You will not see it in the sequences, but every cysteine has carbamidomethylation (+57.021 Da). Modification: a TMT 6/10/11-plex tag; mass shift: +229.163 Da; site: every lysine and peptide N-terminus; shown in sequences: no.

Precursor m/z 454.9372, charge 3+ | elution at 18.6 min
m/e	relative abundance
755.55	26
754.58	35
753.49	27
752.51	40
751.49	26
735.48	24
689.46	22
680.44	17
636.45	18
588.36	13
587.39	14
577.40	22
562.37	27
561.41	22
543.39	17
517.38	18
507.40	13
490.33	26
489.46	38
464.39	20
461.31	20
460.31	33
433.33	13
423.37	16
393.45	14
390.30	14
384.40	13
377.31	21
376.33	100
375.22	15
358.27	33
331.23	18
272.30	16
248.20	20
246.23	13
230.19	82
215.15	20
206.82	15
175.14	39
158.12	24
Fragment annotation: b1 = 331.23 | y1-H2O = 358.27 | y1 = 376.33 | y1 iso1 = 377.31 | b5-H2O++ or y5-NH3++ = 393.45 | b2 = 460.31 | y2 = 489.46 | b3-H2O or y3-NH3 = 543.39 | b3 = 561.41 | b4 = 689.46
Shortlist:
- TETQNALK (prob. 99%)
Chemical formula: C53[13C]8H105N13[15N]2O19 | Calculated mass: 1361.7920 Da | Species: Homo sapiens | Observed mass: 1361.790 Da | Residues the ladder does not order: N5-A6

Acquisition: The sample derives from Homo sapiens. Proteins were digested with trypsin. Which instrument and fragmentation? Orbitrap Fusion and HCD. Fragment m/z values are accurate only to about 0.5.